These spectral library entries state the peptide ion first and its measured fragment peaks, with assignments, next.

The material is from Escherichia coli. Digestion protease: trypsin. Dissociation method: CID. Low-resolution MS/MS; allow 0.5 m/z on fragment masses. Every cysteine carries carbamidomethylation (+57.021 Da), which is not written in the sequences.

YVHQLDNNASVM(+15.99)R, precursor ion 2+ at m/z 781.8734
266.1 / 4%; 382.2 / 5% = b3-18
400.2 / 12% = b3; 401.0 / 3% = b3 13C
508.1 / 8% = y4; 509.1 / 3% = y4 13C
528.2 / 10% = b4; 573.3 / 4%
613.4 / 4%; 619.0 / 31%
619.9 / 3%; 633.5 / 3%
641.3 / 14% = b5; 642.3 / 13%
651.0 / 90% = y11^2; 651.8 / 19%
652.7 / 3%; 693.1 / 4%
694.2 / 4%; 700.6 / 5%
705.4 / 6%; 706.4 / 4%
722.3 / 3%; 727.5 / 3%
728.5 / 3%; 733.0 / 4%
736.5 / 3%; 738.2 / 3% = b6-18
741.6 / 13%; 742.4 / 3%
743.3 / 4%; 746.3 / 5%
750.1 / 100%; 751.6 / 5%
756.2 / 15% = b6; 757.3 / 7% = b6 13C
764.4 / 44%; 765.3 / 11%
773.5 / 25%; 774.3 / 4%
807.3 / 13% = y7; 808.2 / 5% = y7 13C
809.3 / 4%; 858.3 / 4%
870.3 / 4% = b7; 922.2 / 19% = y8
923.3 / 14% = y8 13C; 924.3 / 8%
971.3 / 5%; 972.3 / 3%
984.3 / 3% = b8; 1035.4 / 22% = y9
1036.4 / 15% = y9 13C; 1037.4 / 8%
1055.4 / 10% = b9; 1056.4 / 9%
1099.4 / 3%; 1100.4 / 4%
1146.4 / 4% = y10-17; 1147.4 / 3% = y10-17 13C
1163.4 / 18% = y10; 1164.4 / 12% = y10 13C
1165.4 / 7%; 1241.5 / 3% = b11
Est. probability: 0.99

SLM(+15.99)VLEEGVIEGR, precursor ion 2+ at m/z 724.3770
232.1 / 12% = y2; 348.0 / 10% = b3
361.1 / 25% = y3; 447.0 / 17%
464.0 / 14%; 474.2 / 66% = y4
475.1 / 11% = y4 13C; 560.2 / 17% = b5
573.0 / 24%; 611.0 / 13%
624.4 / 40% = y11^2; 625.3 / 17%
630.3 / 47% = y6; 631.2 / 17% = y6 13C
643.3 / 9%; 644.4 / 9%
647.1 / 15%; 649.0 / 10%
658.3 / 15%; 661.1 / 9%
661.9 / 14%; 662.8 / 13%
671.1 / 100%; 671.8 / 30%
681.3 / 24%; 682.5 / 12%
689.1 / 28%; 689.9 / 10%
690.8 / 19%; 692.9 / 23%
697.1 / 14%; 698.1 / 16%
702.4 / 16%; 706.2 / 21%
707.0 / 97%; 708.1 / 10%
710.3 / 11%; 712.5 / 17%
715.8 / 58% = precursor-18^2; 716.7 / 11%
759.2 / 25% = y7; 760.3 / 11% = y7 13C
812.3 / 19%; 813.2 / 10%
818.3 / 28% = b7; 819.3 / 12% = b7 13C
820.2 / 11%; 880.3 / 28%
881.5 / 16%; 888.3 / 43% = y8
889.3 / 25% = y8 13C; 925.4 / 14%
974.4 / 32% = b9; 975.4 / 23% = b9 13C
976.4 / 18%; 988.4 / 14%
1001.4 / 18% = y9; 1002.5 / 15%
1087.4 / 18% = b10; 1088.4 / 17%
1089.5 / 13%; 1216.5 / 21% = b11
1217.5 / 15% = b11 13C; 1218.5 / 10%
Est. probability: 0.99

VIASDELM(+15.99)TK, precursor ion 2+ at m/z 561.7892
175.1 / 3%; 185.2 / 19% = a2
213.2 / 23% = b2; 284.2 / 6% = b3
371.1 / 3% = b4; 373.1 / 4%
389.2 / 24%; 390.2 / 67%
395.1 / 6% = y3; 431.8 / 5%
446.2 / 7%; 455.7 / 5% = y8^2
459.1 / 3%; 468.0 / 15%
470.2 / 3%; 481.1 / 3%
483.1 / 4%; 486.2 / 4% = b5
487.2 / 3%; 490.1 / 5%
496.3 / 3%; 497.8 / 6%
503.2 / 3%; 504.3 / 4%
505.3 / 6%; 508.3 / 9% = y4
509.1 / 5%; 512.4 / 5%
516.1 / 3%; 517.5 / 5%
518.3 / 10%; 524.3 / 4%
526.2 / 4%; 527.1 / 5%
530.0 / 9%; 530.9 / 5%
531.7 / 5%; 538.0 / 3%
540.5 / 22%; 541.3 / 3%
544.1 / 29%; 545.1 / 17%
547.3 / 8%; 550.0 / 4%
553.0 / 47% = precursor-18^2; 553.7 / 27%
556.1 / 3%; 599.1 / 3%
615.2 / 3% = b6; 637.3 / 5% = y5
728.3 / 4% = b7; 752.2 / 7% = y6
753.3 / 4% = y6 13C; 754.2 / 3%
839.3 / 20% = y7; 840.3 / 10% = y7 13C
841.3 / 6%; 869.3 / 3%
875.3 / 3% = b8; 892.3 / 3% = y8-18
893.3 / 3%; 910.3 / 100% = y8
911.3 / 67% = y8 13C; 912.3 / 39%
Est. probability: 0.99